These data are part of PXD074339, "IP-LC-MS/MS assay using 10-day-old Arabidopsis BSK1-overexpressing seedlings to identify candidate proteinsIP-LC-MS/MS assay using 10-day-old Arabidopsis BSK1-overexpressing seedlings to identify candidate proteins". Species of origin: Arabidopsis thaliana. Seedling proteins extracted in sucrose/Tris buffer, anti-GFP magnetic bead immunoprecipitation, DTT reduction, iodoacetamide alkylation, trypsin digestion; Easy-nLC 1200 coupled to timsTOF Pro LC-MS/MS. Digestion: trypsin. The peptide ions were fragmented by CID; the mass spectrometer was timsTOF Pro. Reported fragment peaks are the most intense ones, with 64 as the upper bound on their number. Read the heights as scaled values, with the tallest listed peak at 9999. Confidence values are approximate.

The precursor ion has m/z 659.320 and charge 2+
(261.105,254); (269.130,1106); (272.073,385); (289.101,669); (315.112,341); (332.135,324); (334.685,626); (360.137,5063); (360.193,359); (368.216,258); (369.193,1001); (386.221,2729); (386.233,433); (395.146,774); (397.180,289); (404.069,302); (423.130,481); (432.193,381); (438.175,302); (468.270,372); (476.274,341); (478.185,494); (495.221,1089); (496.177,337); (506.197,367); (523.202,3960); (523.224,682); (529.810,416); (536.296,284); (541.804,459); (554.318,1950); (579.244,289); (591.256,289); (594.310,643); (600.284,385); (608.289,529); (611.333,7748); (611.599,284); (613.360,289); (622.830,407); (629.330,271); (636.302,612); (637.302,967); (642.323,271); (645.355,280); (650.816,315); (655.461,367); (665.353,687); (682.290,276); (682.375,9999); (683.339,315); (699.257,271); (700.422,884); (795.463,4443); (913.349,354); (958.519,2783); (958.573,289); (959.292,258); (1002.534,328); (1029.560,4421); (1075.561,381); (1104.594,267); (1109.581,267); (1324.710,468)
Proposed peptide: (+57.02)-AC(+57.02)AYIAGPAPNR - 0.90
Share of listed intensity explained: 70% | Backbone bonds with an ion: 7 of 11 | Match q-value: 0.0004 | Residues the ladder does not order: A1-C2, P8-A9, P10-R12
Assignments: a2 261.105, b2 289.101, b3 360.137, y3-NH3 369.193, y3 386.221, int C(+57.02)AY 395.146, b4 523.202, y5 554.318, y6-NH3 594.310, y6 611.333, prec-NH3²⁺ 650.816, y7-NH3 665.353, y7 682.375, y8 795.463, y9 958.519, y10 1029.560